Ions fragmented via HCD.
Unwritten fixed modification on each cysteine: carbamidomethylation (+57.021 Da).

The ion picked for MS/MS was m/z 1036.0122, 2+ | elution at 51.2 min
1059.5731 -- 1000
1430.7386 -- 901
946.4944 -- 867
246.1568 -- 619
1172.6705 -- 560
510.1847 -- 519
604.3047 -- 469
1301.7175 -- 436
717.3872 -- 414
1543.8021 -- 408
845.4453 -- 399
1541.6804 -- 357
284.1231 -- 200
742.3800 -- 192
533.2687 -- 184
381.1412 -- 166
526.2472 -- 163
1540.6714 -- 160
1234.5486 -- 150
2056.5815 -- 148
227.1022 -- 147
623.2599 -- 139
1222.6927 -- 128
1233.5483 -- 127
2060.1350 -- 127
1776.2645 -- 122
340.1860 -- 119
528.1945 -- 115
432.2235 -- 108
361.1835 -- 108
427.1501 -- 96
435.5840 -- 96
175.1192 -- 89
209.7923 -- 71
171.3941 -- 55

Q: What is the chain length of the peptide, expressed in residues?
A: Its length is 19 residues.

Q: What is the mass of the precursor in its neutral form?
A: 2070.010 Da [(m/z − 1.00728) × 2].

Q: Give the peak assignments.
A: 175.1192 [y1+], 227.1022 [internal PE], 246.1568 [y2+], 284.1231 [internal GPE], 340.1860 [internal PEL], 361.1835 [y3+], 381.1412 [b4-H2O+], 432.2235 [y4+], 510.1847 [b5-H2O+], 528.1945 [b5+], 533.2687 [y5+], 604.3047 [y6+], 623.2599 [b6-H2O+], 717.3872 [y7+], 845.4453 [y8+], 946.4944 [y9+], 1059.5731 [y10+], 1172.6705 [y11+], 1301.7175 [y12+], 1430.7386 [y13+], 1543.8021 [y14+]

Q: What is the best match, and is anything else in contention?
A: EDGPELEEILTQLATADAR (confident, 99%)